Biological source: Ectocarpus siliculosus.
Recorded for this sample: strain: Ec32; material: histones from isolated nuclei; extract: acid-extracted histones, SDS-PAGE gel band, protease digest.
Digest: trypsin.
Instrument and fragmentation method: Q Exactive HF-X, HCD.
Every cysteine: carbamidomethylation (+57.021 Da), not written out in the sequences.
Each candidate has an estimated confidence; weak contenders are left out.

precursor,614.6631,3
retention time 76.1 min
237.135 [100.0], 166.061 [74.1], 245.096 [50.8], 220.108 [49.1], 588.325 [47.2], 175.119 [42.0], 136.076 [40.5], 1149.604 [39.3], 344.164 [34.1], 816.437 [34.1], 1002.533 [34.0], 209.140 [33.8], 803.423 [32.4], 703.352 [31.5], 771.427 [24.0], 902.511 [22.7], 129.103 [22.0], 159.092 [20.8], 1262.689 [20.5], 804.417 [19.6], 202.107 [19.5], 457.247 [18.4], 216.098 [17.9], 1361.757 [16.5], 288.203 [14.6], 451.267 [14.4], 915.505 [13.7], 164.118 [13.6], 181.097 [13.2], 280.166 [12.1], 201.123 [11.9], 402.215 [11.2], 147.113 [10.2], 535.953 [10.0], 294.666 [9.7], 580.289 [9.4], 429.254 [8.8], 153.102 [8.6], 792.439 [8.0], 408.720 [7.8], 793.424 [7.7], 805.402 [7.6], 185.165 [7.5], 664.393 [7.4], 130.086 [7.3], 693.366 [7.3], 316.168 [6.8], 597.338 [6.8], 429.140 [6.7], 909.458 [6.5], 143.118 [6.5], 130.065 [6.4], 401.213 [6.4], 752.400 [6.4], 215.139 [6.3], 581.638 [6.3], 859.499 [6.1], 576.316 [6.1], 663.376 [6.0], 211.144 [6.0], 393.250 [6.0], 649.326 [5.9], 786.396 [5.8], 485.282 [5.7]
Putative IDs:
- VHPM[+15.9949]VLFSVLDHYLR	confident
Modifications: oxidation on M4; Elemental formula: C86H132N22O21S; Calculated monoisotopic mass: 1840.9658 Da; Precursor mass error: +0.9 ppm; Share of listed intensity explained: 59%; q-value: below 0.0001; Protein match: Eukaryotic translation initiation factor 3 subunit F (EIF3f, D8LDJ7); Taxon: Ectocarpus siliculosus; Neutral mass: 1840.967 Da; Order not fixed by the main ion series: P3-M4
Fragment ions: 237.135 is b2, 245.096 is internal PM[+15.9949], 588.325 is y4, 175.119 is y1, 136.076 is imm Y, 1149.604 is y9, 344.164 is internal PM[+15.9949]V, 816.437 is y6, 1002.533 is y8, 209.140 is a2, 803.423 is y13 2+, 703.352 is y5, 771.427 is y13-CH4SO 2+, 1262.689 is y10, 457.247 is internal PM[+15.9949]VL, 1361.757 is y11, 288.203 is y2, 451.267 is y3, 915.505 is y7, 535.953 is y13 3+, 294.666 is y4 2+, 580.289 is b5, 408.720 is y6 2+, 909.458 is b8-H2O, 581.638 is y14 3+